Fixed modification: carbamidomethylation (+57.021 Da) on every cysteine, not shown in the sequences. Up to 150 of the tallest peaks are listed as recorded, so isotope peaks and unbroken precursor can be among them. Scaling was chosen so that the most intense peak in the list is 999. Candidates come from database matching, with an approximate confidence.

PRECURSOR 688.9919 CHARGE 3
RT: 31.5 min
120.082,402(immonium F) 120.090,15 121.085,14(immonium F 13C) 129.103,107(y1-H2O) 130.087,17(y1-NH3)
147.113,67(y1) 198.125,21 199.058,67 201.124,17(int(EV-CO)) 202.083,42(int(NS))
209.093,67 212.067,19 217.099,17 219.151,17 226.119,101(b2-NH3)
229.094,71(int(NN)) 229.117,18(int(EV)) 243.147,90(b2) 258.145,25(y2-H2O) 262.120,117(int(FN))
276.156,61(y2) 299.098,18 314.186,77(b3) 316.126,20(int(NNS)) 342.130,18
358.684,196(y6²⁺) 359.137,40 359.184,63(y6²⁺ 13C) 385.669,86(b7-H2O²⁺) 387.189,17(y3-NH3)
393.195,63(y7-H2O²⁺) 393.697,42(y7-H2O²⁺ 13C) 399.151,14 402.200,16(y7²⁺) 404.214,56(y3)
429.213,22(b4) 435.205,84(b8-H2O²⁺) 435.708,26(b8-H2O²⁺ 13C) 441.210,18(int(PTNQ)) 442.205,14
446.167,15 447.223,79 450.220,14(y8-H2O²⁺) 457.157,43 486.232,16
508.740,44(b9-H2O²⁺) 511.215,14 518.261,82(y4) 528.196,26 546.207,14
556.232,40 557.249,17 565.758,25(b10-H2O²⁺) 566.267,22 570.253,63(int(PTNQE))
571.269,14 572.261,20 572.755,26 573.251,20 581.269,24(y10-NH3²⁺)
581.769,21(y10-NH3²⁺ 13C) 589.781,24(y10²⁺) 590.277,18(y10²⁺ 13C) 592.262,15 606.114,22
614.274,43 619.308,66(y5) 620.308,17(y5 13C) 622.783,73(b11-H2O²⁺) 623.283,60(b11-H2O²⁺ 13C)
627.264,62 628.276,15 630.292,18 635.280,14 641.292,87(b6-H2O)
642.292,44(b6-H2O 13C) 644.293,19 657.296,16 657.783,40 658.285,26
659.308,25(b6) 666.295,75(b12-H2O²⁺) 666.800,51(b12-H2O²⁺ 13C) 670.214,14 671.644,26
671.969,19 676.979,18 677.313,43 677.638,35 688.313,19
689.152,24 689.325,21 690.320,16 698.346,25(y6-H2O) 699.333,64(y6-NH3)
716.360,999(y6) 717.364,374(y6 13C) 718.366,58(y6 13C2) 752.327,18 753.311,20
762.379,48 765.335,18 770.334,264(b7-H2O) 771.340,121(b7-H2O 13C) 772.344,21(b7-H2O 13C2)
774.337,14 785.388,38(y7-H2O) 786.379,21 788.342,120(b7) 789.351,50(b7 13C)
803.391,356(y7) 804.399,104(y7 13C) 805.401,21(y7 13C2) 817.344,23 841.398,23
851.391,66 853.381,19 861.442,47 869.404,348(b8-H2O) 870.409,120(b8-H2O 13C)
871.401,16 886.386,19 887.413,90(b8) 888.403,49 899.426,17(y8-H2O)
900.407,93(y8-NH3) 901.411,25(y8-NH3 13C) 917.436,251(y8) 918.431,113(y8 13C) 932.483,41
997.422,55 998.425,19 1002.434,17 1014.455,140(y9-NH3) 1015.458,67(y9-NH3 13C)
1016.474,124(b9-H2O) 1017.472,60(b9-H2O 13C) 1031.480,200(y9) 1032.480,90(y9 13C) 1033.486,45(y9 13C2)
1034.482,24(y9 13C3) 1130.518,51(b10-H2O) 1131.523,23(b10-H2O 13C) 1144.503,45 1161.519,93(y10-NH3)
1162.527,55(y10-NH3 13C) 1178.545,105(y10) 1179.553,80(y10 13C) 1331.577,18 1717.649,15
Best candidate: NKADTEEVFNNSPTNQEK [near certain]
Chemical formula: C85H133N25O35; Error: +6.9 ppm; Bond coverage: 15 of 17; Protein match: Probable methyltransferase-like protein 25 (METTL25, Q8N6Q8); Protein positions: 254-271; Organism: Homo sapiens

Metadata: The sample was obtained from Homo sapiens. Peptides were generated by digestion with trypsin. Precursor fragmentation: HCD.